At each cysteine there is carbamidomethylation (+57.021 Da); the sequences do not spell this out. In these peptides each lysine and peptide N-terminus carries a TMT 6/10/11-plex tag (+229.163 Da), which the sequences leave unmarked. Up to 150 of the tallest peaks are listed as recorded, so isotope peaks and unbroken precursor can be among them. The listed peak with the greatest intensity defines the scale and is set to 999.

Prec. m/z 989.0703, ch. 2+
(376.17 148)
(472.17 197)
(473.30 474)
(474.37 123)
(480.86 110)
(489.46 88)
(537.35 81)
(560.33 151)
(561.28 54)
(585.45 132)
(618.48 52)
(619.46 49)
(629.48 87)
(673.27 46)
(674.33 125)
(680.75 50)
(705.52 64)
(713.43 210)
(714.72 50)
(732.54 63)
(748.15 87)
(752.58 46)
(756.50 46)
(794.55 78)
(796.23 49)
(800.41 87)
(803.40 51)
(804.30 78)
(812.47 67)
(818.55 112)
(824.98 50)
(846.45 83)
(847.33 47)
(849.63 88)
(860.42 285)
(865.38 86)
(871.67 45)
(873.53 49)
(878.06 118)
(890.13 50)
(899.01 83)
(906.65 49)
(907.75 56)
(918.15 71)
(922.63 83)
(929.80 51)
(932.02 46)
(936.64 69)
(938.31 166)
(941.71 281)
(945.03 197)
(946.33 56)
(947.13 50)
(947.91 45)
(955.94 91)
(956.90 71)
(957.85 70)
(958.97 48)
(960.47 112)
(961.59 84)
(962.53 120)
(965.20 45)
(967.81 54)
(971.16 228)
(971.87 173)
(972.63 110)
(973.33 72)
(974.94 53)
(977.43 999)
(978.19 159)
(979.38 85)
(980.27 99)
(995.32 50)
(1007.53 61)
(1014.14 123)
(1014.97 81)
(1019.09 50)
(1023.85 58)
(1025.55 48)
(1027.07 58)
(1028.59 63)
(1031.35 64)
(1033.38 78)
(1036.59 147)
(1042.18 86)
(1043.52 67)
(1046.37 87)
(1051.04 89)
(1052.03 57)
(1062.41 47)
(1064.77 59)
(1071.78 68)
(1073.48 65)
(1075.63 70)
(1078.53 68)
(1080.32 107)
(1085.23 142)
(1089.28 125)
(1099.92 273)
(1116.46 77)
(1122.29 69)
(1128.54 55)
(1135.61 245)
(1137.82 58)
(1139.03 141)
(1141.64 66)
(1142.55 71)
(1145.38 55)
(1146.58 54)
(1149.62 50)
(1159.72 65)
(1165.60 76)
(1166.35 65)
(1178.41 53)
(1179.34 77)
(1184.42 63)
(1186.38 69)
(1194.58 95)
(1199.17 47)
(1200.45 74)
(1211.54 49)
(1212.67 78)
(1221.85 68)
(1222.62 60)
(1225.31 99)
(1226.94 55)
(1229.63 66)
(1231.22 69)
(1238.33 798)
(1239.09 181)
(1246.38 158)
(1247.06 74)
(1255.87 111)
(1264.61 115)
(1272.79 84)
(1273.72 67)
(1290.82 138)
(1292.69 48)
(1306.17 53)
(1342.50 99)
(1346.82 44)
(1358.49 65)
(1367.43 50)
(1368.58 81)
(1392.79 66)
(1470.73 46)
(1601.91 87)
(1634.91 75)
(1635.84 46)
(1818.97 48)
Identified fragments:
ion	m/z
y1	376.17
y2	489.46
y3	618.48
y4	705.52
y5	818.55
y7	1036.59
y8	1165.60
y9	1264.61
y10	1392.79
y12	1634.91
b2	472.17
b3	585.45
b4	713.43
b5	812.47
b6	941.71
b7	1028.59
b8	1159.72
b9	1272.79
b12	1601.91
y5-H2O	800.41
b5-H2O	794.55
b8-H2O	1141.64
b8-NH3	1142.55
b11-H2O	1470.73
p-H2O++	980.27
b9 iso1	1273.72
y12 iso1	1635.84
First choice: LELQVESMLSEIK [secure]
Theoretical neutral mass: 1976.1270 Da | Matched intensity: 18% | Cleavages seen: 12 of 12 | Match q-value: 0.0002 | Residues the ladder does not order: none

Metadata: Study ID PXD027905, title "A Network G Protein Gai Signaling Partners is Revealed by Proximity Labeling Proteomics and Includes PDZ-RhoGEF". The sample material stems from Homo sapiens. The study used BioID2 proximity labeling in intact cells to find proteins that selectively interact with the GTP-bound (active) form of Gαi1. Biotinylated proteins from cells expressing BioID2-tagged Gαi1 constructs, including a constitutively active mutant, were compared by TMT 10-plex quantitative proteomics. All conditions are multiplexed in one pooled, fractionated sample. The protease used was trypsin. Data were collected with CID fragmentation on Orbitrap Fusion. Expect fragment mass errors of up to 0.5 m/z.